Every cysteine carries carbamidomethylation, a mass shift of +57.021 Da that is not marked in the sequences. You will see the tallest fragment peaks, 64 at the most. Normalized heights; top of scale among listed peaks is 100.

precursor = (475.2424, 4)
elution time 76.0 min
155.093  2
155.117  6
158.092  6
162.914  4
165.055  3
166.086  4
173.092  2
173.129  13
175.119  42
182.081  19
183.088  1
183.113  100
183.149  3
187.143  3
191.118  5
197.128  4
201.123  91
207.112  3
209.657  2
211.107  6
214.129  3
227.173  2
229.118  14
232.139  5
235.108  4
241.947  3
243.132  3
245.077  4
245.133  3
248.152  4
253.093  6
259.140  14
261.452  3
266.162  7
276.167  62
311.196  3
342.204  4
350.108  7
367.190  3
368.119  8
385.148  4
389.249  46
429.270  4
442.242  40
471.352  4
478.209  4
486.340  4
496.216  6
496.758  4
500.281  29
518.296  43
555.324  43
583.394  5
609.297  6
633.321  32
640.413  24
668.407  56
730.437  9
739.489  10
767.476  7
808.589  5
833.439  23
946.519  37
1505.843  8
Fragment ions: y1-NH3 at 158.092; y1 at 175.119; a2 at 201.123; b2-H2O at 211.107; b2 at 229.118; int(EL) at 243.132; int(DE) at 245.077; int(DH) at 253.093; y2-NH3 at 259.140; int(HK) at 266.162; y2 at 276.167; int(DDH) at 368.119; y3 at 389.249; int(DDHK) at 496.216; y4-H2O at 500.281; y4 at 518.296; y5 at 633.321; y7 at 833.439; y8 at 946.519
What it could be:
#1 EVDLDDHKLSLDELTR [secure, 99%]
Modified residues: none; Formula: C80H132N22O31; Monoisotopic mass: 1896.9429 Da; Precursor mass error: -1.3 ppm; Matched intensity: 51%; Measured neutral mass: 1896.940 Da

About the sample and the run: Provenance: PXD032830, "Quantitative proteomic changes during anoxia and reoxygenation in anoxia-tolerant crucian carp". Conditions of this sample: organism: Carassius carassius. The protease used was trypsin. The instrument was Q Exactive.